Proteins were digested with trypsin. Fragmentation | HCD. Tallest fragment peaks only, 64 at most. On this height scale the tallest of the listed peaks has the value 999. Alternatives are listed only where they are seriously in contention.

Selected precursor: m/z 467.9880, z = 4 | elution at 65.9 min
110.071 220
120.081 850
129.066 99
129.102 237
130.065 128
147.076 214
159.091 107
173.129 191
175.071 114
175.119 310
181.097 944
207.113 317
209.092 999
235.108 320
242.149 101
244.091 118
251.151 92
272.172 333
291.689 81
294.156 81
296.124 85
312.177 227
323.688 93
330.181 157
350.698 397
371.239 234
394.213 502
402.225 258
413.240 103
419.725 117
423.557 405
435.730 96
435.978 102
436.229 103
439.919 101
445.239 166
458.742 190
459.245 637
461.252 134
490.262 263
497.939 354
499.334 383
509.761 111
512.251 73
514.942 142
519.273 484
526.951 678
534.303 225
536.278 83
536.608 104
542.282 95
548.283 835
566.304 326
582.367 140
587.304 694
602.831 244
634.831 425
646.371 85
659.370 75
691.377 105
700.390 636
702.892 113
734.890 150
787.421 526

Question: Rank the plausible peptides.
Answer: EPSSSLHLEGWM(+15.99)KVPR 0.99

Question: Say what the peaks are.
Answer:
110.071,Imm-H
159.091,Imm-W
175.119,y1
209.092,b2-H2O
272.172,y2
291.689,y5-CH4SO++
296.124,b3-H2O
323.688,y5++
371.239,y3
413.240,y7-CH4SO++
423.557,y10+++
435.730,y15++++
435.978,y15++++ iso1
436.229,y15++++ iso2
445.239,y7++
461.252,y11+++
490.262,y12+++
499.334,y4
509.761,y8++
519.273,y13+++
534.303,y9-CH4SO++
548.283,y14+++
566.304,y9++
602.831,y10-CH4SO++
634.831,y10++
646.371,y5
659.370,y11-CH4SO++
691.377,y11++
702.892,y12-CH4SO++
734.890,y12++